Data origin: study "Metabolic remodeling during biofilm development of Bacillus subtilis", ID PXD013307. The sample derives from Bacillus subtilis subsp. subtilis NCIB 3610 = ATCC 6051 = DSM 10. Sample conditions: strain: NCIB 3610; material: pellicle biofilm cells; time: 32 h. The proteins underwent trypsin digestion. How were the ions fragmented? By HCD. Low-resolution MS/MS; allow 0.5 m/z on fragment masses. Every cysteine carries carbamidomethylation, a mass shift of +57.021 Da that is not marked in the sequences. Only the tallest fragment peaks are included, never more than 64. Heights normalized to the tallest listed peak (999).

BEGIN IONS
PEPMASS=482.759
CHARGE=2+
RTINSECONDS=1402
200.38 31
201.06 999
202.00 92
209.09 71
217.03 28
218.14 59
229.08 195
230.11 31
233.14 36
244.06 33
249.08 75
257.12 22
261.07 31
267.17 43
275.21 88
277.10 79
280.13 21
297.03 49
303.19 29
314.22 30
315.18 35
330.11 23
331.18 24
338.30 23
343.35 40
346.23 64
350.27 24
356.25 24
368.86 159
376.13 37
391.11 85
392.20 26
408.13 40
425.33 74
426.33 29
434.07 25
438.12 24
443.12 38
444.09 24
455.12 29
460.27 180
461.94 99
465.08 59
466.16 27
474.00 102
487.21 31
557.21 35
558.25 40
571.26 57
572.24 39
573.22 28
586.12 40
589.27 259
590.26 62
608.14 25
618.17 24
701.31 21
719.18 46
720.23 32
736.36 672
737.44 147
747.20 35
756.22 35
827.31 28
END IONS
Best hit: DLFENAKK
Est. probability: 0.99
Modifications: none; Elemental formula: C43H69N11O14; Calculated mass: 963.5025 Da; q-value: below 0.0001; Precursor neutral mass: 963.503 Da
Fragment matches:
201.06 → a2
736.36 → y6
589.27 → y5
229.08 → b2
460.27 → y4
368.86 → y6^2
737.44 → y6+i
474.00 → precursor-H2O^2
275.21 → y2
346.23 → y3
590.26 → y5+i
571.26 → y5-H2O
376.13 → b3
487.21 → b4-H2O